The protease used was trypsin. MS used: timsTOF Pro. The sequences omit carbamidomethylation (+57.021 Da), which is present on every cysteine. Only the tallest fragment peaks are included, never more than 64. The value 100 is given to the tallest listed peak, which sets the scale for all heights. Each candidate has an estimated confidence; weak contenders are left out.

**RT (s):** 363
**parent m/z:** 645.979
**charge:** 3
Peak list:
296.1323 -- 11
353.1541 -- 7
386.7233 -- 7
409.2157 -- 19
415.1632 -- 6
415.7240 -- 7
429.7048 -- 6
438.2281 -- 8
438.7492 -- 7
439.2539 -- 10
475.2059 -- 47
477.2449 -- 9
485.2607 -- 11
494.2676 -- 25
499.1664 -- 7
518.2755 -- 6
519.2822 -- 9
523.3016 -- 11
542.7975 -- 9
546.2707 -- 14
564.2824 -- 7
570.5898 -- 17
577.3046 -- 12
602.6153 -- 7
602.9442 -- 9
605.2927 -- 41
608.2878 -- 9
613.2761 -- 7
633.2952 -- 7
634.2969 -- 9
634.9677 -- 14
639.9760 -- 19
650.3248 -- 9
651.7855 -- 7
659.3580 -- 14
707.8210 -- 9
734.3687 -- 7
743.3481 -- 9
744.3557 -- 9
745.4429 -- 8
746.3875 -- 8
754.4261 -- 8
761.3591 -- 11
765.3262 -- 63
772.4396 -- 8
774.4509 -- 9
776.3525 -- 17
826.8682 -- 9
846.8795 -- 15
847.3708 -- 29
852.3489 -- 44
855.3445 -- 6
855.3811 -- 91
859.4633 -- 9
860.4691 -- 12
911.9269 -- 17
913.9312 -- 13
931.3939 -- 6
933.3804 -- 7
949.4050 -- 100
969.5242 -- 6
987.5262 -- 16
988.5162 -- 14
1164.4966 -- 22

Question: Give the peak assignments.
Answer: 605.2927 y5, 765.3262 y6, 852.3489 y7, 949.4050 y8, 475.2059 y8 2+, 1164.4966 y10, 707.8210 y12 2+, 776.3525 y13 2+, 826.8682 y14 2+, 855.3811 y15 2+, 570.5898 y15 3+, 911.9269 y16 2+, 608.2878 y16 3+, 772.4396 b7, 386.7233 b7 2+, 859.4633 b8, 987.5262 b9, 494.2676 b9 2+, 542.7975 b10 2+, 931.3939 y8-H2O, 846.8795 y15-NH3 2+, 754.4261 b7-H2O, 969.5242 b9-H2O, 485.2607 b9-H2O 2+, 577.3046 b11-H2O 2+, 639.9760 parent-H2O 3+, 296.1323 internal-GTH, 353.1541 internal-HSQ, 409.2157 internal-LGTH

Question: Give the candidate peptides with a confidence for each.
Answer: LLGTHLHSQPSCSQQSR
Reliability: confident
Other possibilities: none in contention